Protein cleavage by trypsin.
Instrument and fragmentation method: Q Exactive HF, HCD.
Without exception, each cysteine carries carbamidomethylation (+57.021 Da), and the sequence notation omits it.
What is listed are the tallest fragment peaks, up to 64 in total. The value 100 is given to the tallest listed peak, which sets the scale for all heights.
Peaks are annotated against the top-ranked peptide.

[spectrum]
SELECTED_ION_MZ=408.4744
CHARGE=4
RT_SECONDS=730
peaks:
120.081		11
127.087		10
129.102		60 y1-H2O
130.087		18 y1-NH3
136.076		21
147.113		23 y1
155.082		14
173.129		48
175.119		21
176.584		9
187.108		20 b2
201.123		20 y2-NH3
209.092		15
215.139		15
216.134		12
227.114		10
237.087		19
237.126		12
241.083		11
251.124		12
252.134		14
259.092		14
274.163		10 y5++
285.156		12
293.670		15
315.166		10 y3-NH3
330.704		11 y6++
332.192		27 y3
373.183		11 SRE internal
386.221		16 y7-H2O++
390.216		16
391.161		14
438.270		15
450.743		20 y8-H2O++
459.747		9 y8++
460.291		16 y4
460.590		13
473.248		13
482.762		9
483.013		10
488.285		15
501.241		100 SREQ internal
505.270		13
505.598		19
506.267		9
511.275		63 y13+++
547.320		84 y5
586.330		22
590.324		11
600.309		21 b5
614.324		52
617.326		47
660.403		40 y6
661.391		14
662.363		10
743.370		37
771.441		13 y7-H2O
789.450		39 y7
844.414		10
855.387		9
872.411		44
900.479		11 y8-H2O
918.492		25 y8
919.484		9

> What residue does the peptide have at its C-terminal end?
Residue: lysine (K).

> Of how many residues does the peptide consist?
Peptide length = 14 residues.

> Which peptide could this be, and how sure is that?
VSREQIEELSKNAK - very strong, 99%

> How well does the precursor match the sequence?
The m/z calculates to 408.4744, so the error is -0.1 ppm.

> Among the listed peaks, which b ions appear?
b2 and b5.

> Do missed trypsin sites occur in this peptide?
2 missed: after R3 and K11.